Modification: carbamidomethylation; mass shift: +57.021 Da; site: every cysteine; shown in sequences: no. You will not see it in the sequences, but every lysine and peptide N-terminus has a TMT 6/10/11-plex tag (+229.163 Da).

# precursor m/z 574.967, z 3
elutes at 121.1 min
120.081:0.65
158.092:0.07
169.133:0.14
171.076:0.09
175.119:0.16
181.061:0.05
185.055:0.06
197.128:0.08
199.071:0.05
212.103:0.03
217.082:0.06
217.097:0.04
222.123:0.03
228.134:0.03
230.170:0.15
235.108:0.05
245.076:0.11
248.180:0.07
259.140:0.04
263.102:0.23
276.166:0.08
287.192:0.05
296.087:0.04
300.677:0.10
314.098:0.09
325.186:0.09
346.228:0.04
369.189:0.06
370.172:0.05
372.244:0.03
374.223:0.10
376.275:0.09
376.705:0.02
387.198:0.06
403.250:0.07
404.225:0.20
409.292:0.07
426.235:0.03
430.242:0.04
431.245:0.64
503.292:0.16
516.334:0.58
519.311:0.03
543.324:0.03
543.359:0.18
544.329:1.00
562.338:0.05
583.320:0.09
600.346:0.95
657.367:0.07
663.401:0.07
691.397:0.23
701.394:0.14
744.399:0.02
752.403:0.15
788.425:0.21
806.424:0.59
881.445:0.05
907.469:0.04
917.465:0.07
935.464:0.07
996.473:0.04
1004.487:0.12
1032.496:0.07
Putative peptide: GSGIFDESTPVQTR (0.99)
PTMs: only the fixed ones; Molecular formula: C71[13C]4H120N19[15N]O26; Share of listed intensity explained: 84%; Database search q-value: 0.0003; From protein: Jupiter microtubule associated homolog 2 (JPT2, Q9H910); Protein's organism: Homo sapiens; Precursor neutral mass: 1721.879 Da
Assignments: 120.081: imm(F); 158.092: y1-NH3; 169.133: int(PV-CO); 175.119: y1; 197.128: int(PV); 199.071: int(ES-H2O); 217.082: int(ES); 228.134: int(VQ); 230.170: whole tag; 235.108: int(FD-CO); 245.076: int(DE); 259.140: y2-NH3; 263.102: int(FD); 276.166: y2; 287.192: b1; 300.677: y5²⁺; 325.186: int(PVQ); 346.228: a2; 374.223: b2; 387.198: y3-NH3; 403.250: a3; 404.225: y3; 426.235: int(TPVQ); 431.245: b3; 503.292: y4; 516.334: a4; 544.329: b4; 583.320: y5-NH3; 600.346: y5; 663.401: a5; 691.397: b5; 701.394: y6; 788.425: y7; 806.424: b6; 907.469: a7; 917.465: y8; 935.464: b7; 1004.487: b8-H2O; 1032.496: y9

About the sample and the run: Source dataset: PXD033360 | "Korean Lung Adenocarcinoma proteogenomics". Sample source (organism): Homo sapiens. Sample details: material: lung tissue; clinical group: never-smoker lung adenocarcinoma without EGFR or ALK alteration; extract: tryptic peptides, high-pH reversed-phase fraction, global proteome; fraction: 6. The sample was digested using trypsin. Acquired on Q Exactive with HCD.